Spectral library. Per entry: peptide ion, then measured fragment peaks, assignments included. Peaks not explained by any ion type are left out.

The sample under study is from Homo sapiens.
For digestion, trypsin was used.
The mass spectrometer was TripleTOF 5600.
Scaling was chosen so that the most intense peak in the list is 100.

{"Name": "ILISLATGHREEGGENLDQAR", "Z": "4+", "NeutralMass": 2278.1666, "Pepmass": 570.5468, "mzs": [1088.497,970.477,961.954,926.948,870.413,861.910,839.448,834.901,826.365,784.367,775.856,716.377,647.313,602.336,489.235,472.209,374.207,357.183,246.155,227.174,201.125,199.183,86.098], "intensities": [25,62,27,14,52,15,27,24,24,31,18,16,41,33,78,14,62,20,15,87,48,56,100], "label": ["y10","y18^2+","y18-NH3^2+","y17^2+","y16^2+","y16-NH3^2+","b16^2+","y15^2+","y15-NH3^2+","y14^2+","y14-NH3^2+","y6","y18^3+","y5","y4","y4-NH3","y3","y3-NH3","y2","b2","IS internal","a2","immonium L/I"]}
P(correct): 0.99

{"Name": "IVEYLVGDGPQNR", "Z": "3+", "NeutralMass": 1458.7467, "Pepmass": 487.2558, "mzs": [842.409,825.385,824.405,743.346,725.337,717.409,686.313,571.297,514.279,505.259,417.214,400.201,372.180,363.172,342.205,286.149,277.157,257.644,229.116,213.159,185.166,175.120,136.076,86.099], "intensities": [27,13,10,100,49,12,29,42,32,49,19,17,10,10,33,11,11,35,11,22,23,11,14,28], "label": ["y8","y8-NH3","y8-H2O","y7","y7-H2O","b6","y6","y5","y4","b4","y3","y3-NH3","y7^2+","y7-H2O^2+","b3","y5^2+","YL internal","y4^2+","VE internal","b2","a2","y1","immonium Y","immonium L/I"]}
P(correct): 0.99

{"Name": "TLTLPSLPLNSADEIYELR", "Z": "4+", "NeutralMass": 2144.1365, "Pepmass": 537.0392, "mzs": [1322.633,1209.557,1095.550,1008.506,823.477,822.445,804.422,708.438,693.392,595.341,580.317,563.282,508.322,429.275,417.240,412.216,411.255,399.236,325.185,316.183,298.171,293.116,290.659,288.203,271.172,245.076,215.137,211.143,187.141,185.090,183.148,136.075,86.096], "intensities": [11,15,15,14,7,10,8,12,36,9,100,9,6,18,28,13,27,11,18,32,15,7,13,41,10,8,28,13,38,6,16,17,28], "label": ["y11","y10","y9","y8","b8","y6","y6-H2O","b7-H2O","y5","b6-H2O","y4","y4-NH3","b5-H2O","b4","y3","PLNS internal","b4-H2O","y3-H2O","PLN internal","b3","b3-H2O","YE internal","y4^2+","y2","y2-NH3","DE internal","b2","LP internal","a2","PS internal","LP-CO internal","immonium Y","immonium L/I"]}
P(correct): 0.99